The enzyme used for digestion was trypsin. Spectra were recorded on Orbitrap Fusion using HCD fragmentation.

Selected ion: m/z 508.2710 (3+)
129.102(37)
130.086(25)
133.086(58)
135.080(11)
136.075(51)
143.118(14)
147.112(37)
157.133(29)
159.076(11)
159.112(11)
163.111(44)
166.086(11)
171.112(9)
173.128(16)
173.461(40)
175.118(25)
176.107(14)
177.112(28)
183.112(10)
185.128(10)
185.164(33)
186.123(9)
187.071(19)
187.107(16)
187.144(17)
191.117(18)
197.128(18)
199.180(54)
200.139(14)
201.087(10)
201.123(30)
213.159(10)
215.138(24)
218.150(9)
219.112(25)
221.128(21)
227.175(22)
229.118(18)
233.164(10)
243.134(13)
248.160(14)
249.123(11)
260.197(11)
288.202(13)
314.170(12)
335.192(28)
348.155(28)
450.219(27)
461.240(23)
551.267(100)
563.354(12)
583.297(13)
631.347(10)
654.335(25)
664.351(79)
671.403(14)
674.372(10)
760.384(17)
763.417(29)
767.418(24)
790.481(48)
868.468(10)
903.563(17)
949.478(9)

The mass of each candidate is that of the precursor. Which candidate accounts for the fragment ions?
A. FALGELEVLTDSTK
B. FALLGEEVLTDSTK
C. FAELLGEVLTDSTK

Best fit: C
b and y ions matched in the spectrum: 10 for A, 10 for B and 13 for C.

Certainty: 99%
Fragment matches:
147.112	y1
248.160	y2
335.192	y3
450.219	y4
551.267	y5
664.351	y6
763.417	y7
949.478	y9
219.112	b2
348.155	b3
461.240	b4
631.347	b6
760.384	b7
129.102	y1-H2O
130.086	y1-NH3
191.117	a2
314.170	int. AEL